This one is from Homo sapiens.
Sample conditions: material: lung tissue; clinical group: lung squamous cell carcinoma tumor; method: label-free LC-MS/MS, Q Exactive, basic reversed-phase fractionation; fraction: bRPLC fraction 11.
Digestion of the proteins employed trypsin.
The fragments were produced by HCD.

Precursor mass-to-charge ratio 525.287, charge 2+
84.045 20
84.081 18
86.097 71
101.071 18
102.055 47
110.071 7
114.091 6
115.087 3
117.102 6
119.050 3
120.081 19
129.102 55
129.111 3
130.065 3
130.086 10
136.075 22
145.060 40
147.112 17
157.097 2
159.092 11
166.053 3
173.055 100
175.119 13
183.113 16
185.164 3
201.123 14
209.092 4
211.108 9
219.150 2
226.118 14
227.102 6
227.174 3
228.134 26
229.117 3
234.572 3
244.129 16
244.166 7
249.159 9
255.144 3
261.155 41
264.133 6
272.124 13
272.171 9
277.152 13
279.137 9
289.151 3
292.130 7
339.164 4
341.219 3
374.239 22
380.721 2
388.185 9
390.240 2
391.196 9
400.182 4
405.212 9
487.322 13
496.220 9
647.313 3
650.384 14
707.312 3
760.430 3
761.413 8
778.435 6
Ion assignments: 147.112 (y1), 261.155 (y2), 374.239 (y3), 487.322 (y4), 244.166 (y4++), 650.384 (y5), 173.055 (b1), 272.124 (b2), 400.182 (b3), 129.102 (y1-H2O), 130.086 (y1-NH3), 761.413 (y6-NH3), 145.060 (a1), 244.129 (a2), 227.174 (LL internal), 228.134 (VQ internal), 249.159 (YL-CO internal), 264.133 (QY-CO internal), 277.152 (YL internal), 292.130 (QY internal), 341.219 (LLN internal), 390.240 (YLL internal), 391.196 (VQY internal), 405.212 (QYL internal), 84.045 (immonium E-H2O), 84.081 (immonium K-NH3), 86.097 (immonium L/I), 101.071 (immonium Q), 102.055 (immonium E), 136.075 (immonium Y)
Best match: (carb)-EVQYLLNK
Assignment confidence: confident, 99%
Formula: C47H76N12O15; Calculated monoisotopic mass: 1048.5553 Da; Share of listed intensity explained: 75%; Backbone bonds with an ion: 7 of 7; Order not shown by the fragments: none